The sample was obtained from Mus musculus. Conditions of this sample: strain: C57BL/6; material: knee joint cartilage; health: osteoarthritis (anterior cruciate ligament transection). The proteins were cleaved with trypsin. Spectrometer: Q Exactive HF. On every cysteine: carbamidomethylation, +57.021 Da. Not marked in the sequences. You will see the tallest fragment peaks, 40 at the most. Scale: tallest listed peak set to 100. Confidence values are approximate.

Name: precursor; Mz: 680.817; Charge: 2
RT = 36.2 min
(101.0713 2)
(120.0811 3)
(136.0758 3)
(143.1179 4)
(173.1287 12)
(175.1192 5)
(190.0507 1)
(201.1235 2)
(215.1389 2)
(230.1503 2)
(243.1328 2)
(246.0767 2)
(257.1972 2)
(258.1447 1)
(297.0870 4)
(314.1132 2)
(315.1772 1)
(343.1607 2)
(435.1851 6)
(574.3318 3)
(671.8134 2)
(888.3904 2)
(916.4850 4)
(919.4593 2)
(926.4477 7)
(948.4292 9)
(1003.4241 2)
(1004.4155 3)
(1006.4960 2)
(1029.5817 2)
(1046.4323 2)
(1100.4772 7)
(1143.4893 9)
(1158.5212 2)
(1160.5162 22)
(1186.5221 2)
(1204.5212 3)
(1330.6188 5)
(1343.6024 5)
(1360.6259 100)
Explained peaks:
ion	m/z
Imm-Q	101.0713
Imm-F	120.0811
a2	173.1287
y1	175.1192
b2	201.1235
b4	435.1851
p-H2O^2	671.8134
y8	926.4477
y9-NH3	1046.4323
y10-NH3	1143.4893
a11	1158.5212
y10	1160.5162
b11	1186.5221
p	1360.6259
Match: SIPDNAFQSFGR plus a sodium ion in place of a proton (+21.982 Da), site not determined (prob. 30%)